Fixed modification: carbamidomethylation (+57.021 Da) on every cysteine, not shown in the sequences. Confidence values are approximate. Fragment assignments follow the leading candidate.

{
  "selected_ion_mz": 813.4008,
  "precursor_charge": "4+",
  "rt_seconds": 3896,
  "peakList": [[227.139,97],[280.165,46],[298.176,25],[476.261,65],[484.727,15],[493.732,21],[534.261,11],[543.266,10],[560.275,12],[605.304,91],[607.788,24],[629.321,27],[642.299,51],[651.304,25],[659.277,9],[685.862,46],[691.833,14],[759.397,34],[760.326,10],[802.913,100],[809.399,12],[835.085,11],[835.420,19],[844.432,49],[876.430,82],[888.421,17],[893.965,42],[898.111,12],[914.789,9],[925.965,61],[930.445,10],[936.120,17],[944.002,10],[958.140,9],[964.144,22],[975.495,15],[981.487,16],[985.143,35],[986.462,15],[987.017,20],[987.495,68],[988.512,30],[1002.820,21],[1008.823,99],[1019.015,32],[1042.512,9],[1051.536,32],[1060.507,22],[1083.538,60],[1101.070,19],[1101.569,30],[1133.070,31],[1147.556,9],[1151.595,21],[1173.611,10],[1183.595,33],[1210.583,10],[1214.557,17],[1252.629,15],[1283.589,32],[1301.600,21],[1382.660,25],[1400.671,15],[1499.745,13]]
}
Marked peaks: 476.261 -> y4, 605.304 -> y5, 888.421 -> y8, 629.321 -> y11^2, 685.862 -> y12^2, 759.397 -> y13^2, 802.913 -> y14^2, 876.430 -> y15^2, 925.965 -> y16^2, 975.495 -> y17^2, 1019.015 -> y18^2, 1083.538 -> y19^2, 1133.070 -> y20^2, 1183.595 -> y21^2, 835.085 -> y22^3, 936.120 -> y25^3, 985.143 -> y26^3, 1008.823 -> y27^3, 1042.512 -> y28^3, 227.139 -> b2, 298.176 -> b3, 560.275 -> b5, 986.462 -> b9, 493.732 -> b9^2, 543.266 -> b10^2, 607.788 -> b11^2, 1301.600 -> b12, 651.304 -> b12^2, 1400.671 -> b13, 1499.745 -> b14, 844.432 -> b23^3, 958.140 -> b26^3, 893.965 -> y16-CH4SO^2, 987.017 -> y18-CH4SO^2, 1051.536 -> y19-CH4SO^2, 1101.070 -> y20-CH4SO^2, 1151.595 -> y21-CH4SO^2, 280.165 -> b3-H2O, 484.727 -> b9-H2O^2, 534.261 -> b10-H2O^2, 1283.589 -> b12-H2O, 642.299 -> b12-H2O^2, 1382.660 -> b13-H2O, 691.833 -> b13-H2O^2, 835.420 -> y22^3+i, 1101.569 -> y20-CH4SO^2+i
Peptide call: (+26)-VTAFDSTHTVESVVM(ox)SFIVNRPADEPGFR (confidence 0.75)
Precursor neutral mass: 3249.574 Da

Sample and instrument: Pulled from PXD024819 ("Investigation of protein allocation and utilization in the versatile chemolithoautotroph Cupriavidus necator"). The sample was taken from Cupriavidus necator H16. Sample details: strain: H16 (DSM 428); genome: GCA_000009285.2; material: whole cells; setting: chemostat steady state; medium: minimal medium, ammonium limitation (fructose carbon source); dilution rate: 0.25 per hour. The peptides result from digestion with trypsin. Instrument: Q Exactive HF, HCD.